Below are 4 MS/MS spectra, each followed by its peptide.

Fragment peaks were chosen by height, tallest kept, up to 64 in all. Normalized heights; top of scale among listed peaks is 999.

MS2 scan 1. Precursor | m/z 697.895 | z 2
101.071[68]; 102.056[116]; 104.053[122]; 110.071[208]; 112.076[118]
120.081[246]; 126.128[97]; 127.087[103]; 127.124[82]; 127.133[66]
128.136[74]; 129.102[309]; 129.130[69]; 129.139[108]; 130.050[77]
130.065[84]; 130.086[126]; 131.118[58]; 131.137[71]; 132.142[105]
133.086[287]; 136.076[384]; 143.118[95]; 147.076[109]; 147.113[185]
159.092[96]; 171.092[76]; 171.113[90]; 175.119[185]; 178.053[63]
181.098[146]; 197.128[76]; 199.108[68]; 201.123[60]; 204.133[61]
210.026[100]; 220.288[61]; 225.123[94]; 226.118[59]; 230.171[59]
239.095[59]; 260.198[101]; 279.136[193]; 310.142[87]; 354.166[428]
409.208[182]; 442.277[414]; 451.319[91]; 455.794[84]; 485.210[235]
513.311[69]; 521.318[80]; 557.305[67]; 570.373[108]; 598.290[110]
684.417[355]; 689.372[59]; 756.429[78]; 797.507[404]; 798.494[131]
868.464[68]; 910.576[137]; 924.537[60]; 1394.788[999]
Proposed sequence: [Gln->pyro-Glu]-QLEMILNKPGLR
Est. probability: 0.99
Protein's organism: Mus musculus | Measured neutral mass: 1393.775 Da | Residues whose order the peaks leave open: Q1-L2, P9-L11
Ions assigned: 175.119 y1 +R, 442.277 y4 +PGL, 570.373 y5 +K, 684.417 y6 +N, 797.507 y7 +L, 910.576 y8 +I, 455.794 y8++, 521.318 y9++ +M, 225.123 b2 +[Gln->pyro-Glu]-QL, 354.166 b3 +E, 485.210 b4 +M, 598.290 b5 +I, 197.128 a2, 1394.788 parent, 101.071 immonium Q, 102.056 immonium E, 104.053 immonium M

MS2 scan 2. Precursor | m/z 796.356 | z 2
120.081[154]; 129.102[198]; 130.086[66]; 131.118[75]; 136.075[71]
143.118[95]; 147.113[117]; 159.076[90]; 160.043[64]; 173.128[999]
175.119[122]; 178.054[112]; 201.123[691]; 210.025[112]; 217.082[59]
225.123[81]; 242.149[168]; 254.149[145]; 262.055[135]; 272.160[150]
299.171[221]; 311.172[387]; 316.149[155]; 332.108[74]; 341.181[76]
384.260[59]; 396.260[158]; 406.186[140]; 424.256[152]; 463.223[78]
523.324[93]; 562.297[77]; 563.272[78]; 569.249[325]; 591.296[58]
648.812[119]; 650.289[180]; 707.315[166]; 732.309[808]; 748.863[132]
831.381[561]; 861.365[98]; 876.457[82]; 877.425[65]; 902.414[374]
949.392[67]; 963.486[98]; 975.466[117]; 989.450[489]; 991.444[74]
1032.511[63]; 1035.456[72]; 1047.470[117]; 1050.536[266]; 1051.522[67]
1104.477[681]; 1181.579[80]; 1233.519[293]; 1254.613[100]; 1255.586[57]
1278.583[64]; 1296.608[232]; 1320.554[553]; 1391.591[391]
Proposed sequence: SLASEDSAVYYC[Carbamidomethyl]AR
Est. probability: 0.99
Measured neutral mass: 1590.697 Da | Residues whose order the peaks leave open: S1-L2, C12-A13
Ions assigned: 175.119 y1 +R, 406.186 y3 +C[Carbamidomethyl]A, 569.249 y4 +Y, 732.309 y5 +Y, 831.381 y6 +V, 902.414 y7 +A, 989.450 y8 +S, 1104.477 y9 +D, 1233.519 y10 +E, 1320.554 y11 +S, 1391.591 y12 +A, 201.123 b2 +SL, 272.160 b3 +A, 254.149 b3-H2O, 341.181 b4-H2O, 173.128 a2, 159.076 internal AS, 217.082 internal SE, 332.108 internal SED, 136.075 immonium Y

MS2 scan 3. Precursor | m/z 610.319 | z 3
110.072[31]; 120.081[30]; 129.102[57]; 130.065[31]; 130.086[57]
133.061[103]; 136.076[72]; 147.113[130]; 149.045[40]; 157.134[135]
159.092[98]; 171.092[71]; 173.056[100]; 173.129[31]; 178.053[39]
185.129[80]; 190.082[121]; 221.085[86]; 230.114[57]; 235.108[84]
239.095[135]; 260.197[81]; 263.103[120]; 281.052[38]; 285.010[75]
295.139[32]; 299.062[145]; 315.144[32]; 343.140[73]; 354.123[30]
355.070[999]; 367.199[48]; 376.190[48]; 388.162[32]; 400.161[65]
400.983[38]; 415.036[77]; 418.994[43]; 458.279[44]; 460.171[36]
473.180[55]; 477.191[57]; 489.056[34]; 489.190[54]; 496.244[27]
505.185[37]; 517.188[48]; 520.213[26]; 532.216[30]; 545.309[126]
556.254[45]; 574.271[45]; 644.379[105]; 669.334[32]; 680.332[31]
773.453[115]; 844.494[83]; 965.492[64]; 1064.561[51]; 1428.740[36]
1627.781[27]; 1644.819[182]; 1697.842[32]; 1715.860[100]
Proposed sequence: LASELNHVQEVLEGYK
Est. probability: 0.99
Measured neutral mass: 1827.935 Da | Residues whose order the peaks leave open: S3-E4, L5-H7, Q9-L12, G14-Y15
Ions assigned: 147.113 y1 +K, 367.199 y3 +GY, 496.244 y4 +E, 965.492 y8, 1064.561 y9 +V, 1428.740 y12 +LNH, 1644.819 y14 +SE, 1715.860 y15 +A, 185.129 b2 +LA, 129.102 y1-H2O, 130.086 y1-NH3, 1627.781 y14-NH3, 1697.842 y15-H2O, 157.134 a2, 110.072 immonium H, 136.076 immonium Y

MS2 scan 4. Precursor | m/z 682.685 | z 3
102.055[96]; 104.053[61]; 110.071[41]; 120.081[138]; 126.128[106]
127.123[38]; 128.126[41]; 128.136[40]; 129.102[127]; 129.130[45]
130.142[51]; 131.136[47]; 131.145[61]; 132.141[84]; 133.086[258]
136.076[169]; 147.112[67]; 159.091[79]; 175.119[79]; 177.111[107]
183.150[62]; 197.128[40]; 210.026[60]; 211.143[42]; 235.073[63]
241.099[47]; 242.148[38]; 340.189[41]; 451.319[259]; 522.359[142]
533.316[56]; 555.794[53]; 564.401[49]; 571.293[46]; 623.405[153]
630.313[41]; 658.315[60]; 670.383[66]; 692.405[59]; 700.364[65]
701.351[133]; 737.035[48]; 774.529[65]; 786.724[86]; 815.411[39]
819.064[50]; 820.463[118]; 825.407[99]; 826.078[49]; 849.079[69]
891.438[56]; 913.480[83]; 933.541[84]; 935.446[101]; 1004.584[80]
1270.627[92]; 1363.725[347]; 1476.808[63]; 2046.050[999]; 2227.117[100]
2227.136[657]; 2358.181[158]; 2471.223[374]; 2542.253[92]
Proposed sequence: M[Oxidation]SSTFIGNSTAIQELFKR
Est. probability: 0.90
Protein's organism: Mus musculus | Measured neutral mass: 2045.033 Da | Residues whose order the peaks leave open: M1-S2, S3-F5, G7-T10, E14-K17
Ions assigned: 175.119 y1 +R, 692.405 y5, 820.463 y6 +Q, 933.541 y7 +I, 1004.584 y8 +A, 1363.725 y12, 1476.808 y13 +I, 235.073 b2 +M[Oxidation]S, 102.055 immonium E, 104.053 immonium M, 120.081 immonium F

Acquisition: The sample was sourced from Mus musculus. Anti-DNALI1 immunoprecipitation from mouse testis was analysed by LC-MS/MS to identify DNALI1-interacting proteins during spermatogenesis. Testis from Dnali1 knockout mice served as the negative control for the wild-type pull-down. Testis lysate immunoprecipitated with anti-DNALI1 antibody and protein A/G beads; eluates acetone-precipitated, trypsin-digested; nanoLC on C18 PepMap 25 cm column, 53 min gradient, Orbitrap Fusion, HCD data-dependent acquisition. Sample details: material: testis; genotype: Dnali1 knockout; treatment: anti-DNALI1 immunoprecipitation; extract: anti-DNALI1 immunoprecipitate; method: Orbitrap Fusion HCD DDA. Digestion protease: trypsin. Note that fragments of known charge are reported as if singly charged.